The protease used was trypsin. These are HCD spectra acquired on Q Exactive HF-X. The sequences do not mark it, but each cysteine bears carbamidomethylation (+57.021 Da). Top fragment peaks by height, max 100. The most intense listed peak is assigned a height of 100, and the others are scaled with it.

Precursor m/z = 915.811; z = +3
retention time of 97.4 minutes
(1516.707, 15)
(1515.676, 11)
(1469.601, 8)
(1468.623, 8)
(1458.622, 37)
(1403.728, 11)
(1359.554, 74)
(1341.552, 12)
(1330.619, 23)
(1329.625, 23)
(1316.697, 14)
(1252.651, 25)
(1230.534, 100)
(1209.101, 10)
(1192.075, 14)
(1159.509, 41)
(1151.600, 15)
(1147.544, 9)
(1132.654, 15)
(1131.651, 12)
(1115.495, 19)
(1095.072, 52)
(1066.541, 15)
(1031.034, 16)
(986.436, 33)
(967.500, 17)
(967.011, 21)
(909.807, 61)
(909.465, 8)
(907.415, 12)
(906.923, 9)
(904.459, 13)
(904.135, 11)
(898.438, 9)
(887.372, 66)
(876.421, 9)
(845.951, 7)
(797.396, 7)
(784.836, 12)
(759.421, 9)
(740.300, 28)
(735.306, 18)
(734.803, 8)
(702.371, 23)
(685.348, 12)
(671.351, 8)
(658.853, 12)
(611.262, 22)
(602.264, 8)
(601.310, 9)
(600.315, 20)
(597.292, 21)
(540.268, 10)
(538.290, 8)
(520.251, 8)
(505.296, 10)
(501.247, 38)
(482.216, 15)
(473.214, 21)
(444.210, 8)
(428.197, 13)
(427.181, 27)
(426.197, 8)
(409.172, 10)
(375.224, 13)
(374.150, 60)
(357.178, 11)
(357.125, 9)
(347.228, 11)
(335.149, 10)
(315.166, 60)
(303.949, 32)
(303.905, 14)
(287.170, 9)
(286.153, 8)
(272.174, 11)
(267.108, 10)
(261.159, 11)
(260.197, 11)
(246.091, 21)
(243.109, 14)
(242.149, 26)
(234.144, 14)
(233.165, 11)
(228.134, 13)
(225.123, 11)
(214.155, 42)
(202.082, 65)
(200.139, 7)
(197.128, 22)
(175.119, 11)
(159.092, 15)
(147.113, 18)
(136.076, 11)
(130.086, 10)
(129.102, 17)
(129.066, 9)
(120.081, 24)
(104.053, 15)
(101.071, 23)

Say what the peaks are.
ion	m/z
y1	147.113
y2	234.144
y3	347.228
y5	505.296
y13	1316.697
y13²⁺	658.853
y14	1403.728
y14²⁺	702.371
y17²⁺	845.951
y19²⁺	967.011
y20²⁺	1031.034
y21²⁺	1066.541
y22²⁺	1095.072
y23²⁺	1151.600
y24²⁺	1209.101
y25²⁺	1252.651
b2	242.149
b4	444.210
b7	685.348
y1-H2O	129.102
y1-NH3	130.086
b2-NH3	225.123
b4-H2O	426.197
b4-NH3	427.181
b5-NH3	540.268
b6-NH3	597.292
b9-NH3	909.465
a1	101.071
a2	214.155
parent-H2O³⁺	909.807
internal DKA	315.166
internal DLGA	357.178

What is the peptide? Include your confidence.
QLSDLGAQLESSISPSDKAEAISALSK
Probability: 0.99
Alternative assignments: none
Looks chimeric with: MNQVEDEVFEEFCR, 2+, precursor 916.39. Ions: y1 175.119, b2 246.091, y2 335.149, b3 374.150, b4 473.214, y3 482.216, y4 611.262, y5 740.300, y6 887.372, y7 986.436, y10 1359.554, y11 1458.622